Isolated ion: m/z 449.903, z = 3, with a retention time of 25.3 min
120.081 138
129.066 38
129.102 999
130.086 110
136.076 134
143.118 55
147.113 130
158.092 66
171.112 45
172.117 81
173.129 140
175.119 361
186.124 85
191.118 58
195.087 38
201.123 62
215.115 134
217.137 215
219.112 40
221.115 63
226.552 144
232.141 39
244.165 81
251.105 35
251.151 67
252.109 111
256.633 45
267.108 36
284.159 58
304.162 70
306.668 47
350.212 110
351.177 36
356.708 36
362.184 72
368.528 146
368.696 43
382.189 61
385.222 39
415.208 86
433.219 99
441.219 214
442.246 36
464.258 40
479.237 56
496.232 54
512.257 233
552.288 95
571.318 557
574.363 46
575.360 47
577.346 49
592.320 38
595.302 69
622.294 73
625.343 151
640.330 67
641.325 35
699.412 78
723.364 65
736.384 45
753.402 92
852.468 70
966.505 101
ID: MLHNVQLAHER, confident
Modified residues: none | Share of listed intensity explained: 36% | Backbone bonds with an ion: 9 of 10 | Source protein: Lysophospholipase (Ferpe_0057, H9U9M6) | Specificity: one end was not made by the enzyme
Fragment matches:
120.081 138 n/a
129.066 38 n/a
129.102 999 n/a
130.086 110 n/a
136.076 134 n/a
143.118 55 n/a
147.113 130 n/a
158.092 66 y1-NH3
171.112 45 n/a
172.117 81 n/a
173.129 140 n/a
175.119 361 y1
186.124 85 n/a
191.118 58 n/a
195.087 38 n/a
201.123 62 n/a
215.115 134 n/a
217.137 215 a2
219.112 40 n/a
221.115 63 y3²⁺
226.552 144 n/a
232.141 39 n/a
244.165 81 n/a
251.105 35 n/a
251.151 67 n/a
252.109 111 n/a
256.633 45 y4²⁺
267.108 36 n/a
284.159 58 n/a
304.162 70 y2
306.668 47 n/a
350.212 110 n/a
351.177 36 int. HNV
356.708 36 n/a
362.184 72 b6²⁺
368.528 146 y9³⁺
368.696 43 y6-NH3²⁺
382.189 61 b3
385.222 39 n/a
415.208 86 n/a
433.219 99 n/a
441.219 214 y3
442.246 36 n/a
464.258 40 n/a
479.237 56 int. HNVQ
496.232 54 b4
512.257 233 y4
552.288 95 y9²⁺
571.318 557 n/a
574.363 46 n/a
575.360 47 n/a
577.346 49 n/a
592.320 38 n/a
595.302 69 b5
622.294 73 n/a
625.343 151 y5
640.330 67 n/a
641.325 35 n/a
699.412 78 n/a
723.364 65 b6
736.384 45 y6-NH3
753.402 92 y6
852.468 70 y7
966.505 101 y8

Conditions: Organism: Fervidobacterium pennivorans DSM 9078. The sample: strain: DSM 9078; genome: CP003260. For digestion, trypsin was used. Acquired on Orbitrap Exploris 480.